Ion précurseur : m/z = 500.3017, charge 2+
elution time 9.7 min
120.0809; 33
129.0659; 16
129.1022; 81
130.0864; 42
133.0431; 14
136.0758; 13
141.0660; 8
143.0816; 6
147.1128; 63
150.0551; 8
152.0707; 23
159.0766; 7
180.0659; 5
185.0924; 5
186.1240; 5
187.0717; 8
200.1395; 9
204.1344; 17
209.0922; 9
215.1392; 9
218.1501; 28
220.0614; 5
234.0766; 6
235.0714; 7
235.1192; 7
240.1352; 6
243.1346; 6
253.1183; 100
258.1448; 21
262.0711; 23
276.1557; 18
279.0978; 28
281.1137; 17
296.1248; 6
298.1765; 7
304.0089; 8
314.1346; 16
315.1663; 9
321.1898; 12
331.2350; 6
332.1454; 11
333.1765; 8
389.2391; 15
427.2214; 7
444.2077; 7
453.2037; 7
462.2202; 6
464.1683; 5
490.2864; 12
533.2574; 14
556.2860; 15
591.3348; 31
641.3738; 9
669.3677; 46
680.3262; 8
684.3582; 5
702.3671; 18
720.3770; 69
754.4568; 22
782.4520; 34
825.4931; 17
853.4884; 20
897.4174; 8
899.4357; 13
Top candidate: LRDNGLLAK [very high]
Monoisotopic mass: 998.5873 Da
Error: +1.6 ppm
Neutral mass: 998.589 Da
What each peak is:
120.0809; 33 [?]
129.0659; 16 [?]
129.1022; 81 [y1-H2O]
130.0864; 42 [y1-NH3]
133.0431; 14 [?]
136.0758; 13 [?]
141.0660; 8 [?]
143.0816; 6 [?]
147.1128; 63 [y1]
150.0551; 8 [?]
152.0707; 23 [?]
159.0766; 7 [?]
180.0659; 5 [?]
185.0924; 5 [?]
186.1240; 5 [?]
187.0717; 8 [?]
200.1395; 9 [y2-H2O]
204.1344; 17 [?]
209.0922; 9 [?]
215.1392; 9 [?]
218.1501; 28 [y2]
220.0614; 5 [?]
234.0766; 6 [?]
235.0714; 7 [?]
235.1192; 7 [?]
240.1352; 6 [?]
243.1346; 6 [?]
253.1183; 100 [?]
258.1448; 21 [?]
262.0711; 23 [?]
276.1557; 18 [?]
279.0978; 28 [?]
281.1137; 17 [?]
296.1248; 6 [?]
298.1765; 7 [?]
304.0089; 8 [?]
314.1346; 16 [?]
315.1663; 9 [?]
321.1898; 12 [?]
331.2350; 6 [y3]
332.1454; 11 [?]
333.1765; 8 [?]
389.2391; 15 [?]
427.2214; 7 [?]
444.2077; 7 [?]
453.2037; 7 [?]
462.2202; 6 [?]
464.1683; 5 [?]
490.2864; 12 [?]
533.2574; 14 [?]
556.2860; 15 [b5]
591.3348; 31 [?]
641.3738; 9 [a6]
669.3677; 46 [b6]
680.3262; 8 [?]
684.3582; 5 [?]
702.3671; 18 [?]
720.3770; 69 [?]
754.4568; 22 [a7]
782.4520; 34 [b7]
825.4931; 17 [a8]
853.4884; 20 [b8]
897.4174; 8 [?]
899.4357; 13 [?]

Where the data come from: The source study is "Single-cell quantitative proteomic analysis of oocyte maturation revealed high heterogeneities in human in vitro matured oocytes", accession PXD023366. Sample source (organism): Homo sapiens. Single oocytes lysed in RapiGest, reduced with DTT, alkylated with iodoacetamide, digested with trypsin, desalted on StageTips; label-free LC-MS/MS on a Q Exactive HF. The digest was prepared with trypsin. MS2 spectra: HCD, acquired on Q Exactive HF.